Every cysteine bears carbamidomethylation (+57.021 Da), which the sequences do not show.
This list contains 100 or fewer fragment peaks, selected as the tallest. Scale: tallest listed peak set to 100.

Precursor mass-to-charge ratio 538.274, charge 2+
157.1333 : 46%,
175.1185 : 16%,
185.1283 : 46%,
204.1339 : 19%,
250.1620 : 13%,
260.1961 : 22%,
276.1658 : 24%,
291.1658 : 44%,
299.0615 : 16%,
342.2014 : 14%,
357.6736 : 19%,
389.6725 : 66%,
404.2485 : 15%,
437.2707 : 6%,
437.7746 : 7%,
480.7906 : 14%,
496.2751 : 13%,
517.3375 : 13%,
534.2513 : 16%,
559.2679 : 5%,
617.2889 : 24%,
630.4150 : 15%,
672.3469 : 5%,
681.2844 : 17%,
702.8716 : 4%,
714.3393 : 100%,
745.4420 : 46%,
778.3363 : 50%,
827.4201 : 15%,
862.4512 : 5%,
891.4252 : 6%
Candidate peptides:
#1 ALLPM[+15.9949]EETR	secure
PTMs: oxidation on M5 | Formula: C45H78N12O16S | Theoretical neutral mass: 1074.5379 Da | Backbone bonds with an ion: 6 of 8 | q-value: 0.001 | Measured neutral mass: 1074.533 Da | Residues whose order the peaks leave open: A1-L2
Fragment ions: {"a2": 157.1333, "y1": 175.1185, "b2": 185.1283, "y2": 276.1658, "y6-CH4SO(2+)": 357.6736, "y6(2+)": 389.6725, "y4": 534.2513, "y5-CH4SO": 617.2889, "y5": 681.2844, "y6-CH4SO": 714.3393, "y6": 778.3363, "y7-CH4SO": 827.4201, "y7": 891.4252}

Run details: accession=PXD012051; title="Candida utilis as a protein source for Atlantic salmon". Species: Salmo salar. Conditions of this sample: material: blood plasma. The protease used was trypsin. The spectra were recorded on Q Exactive.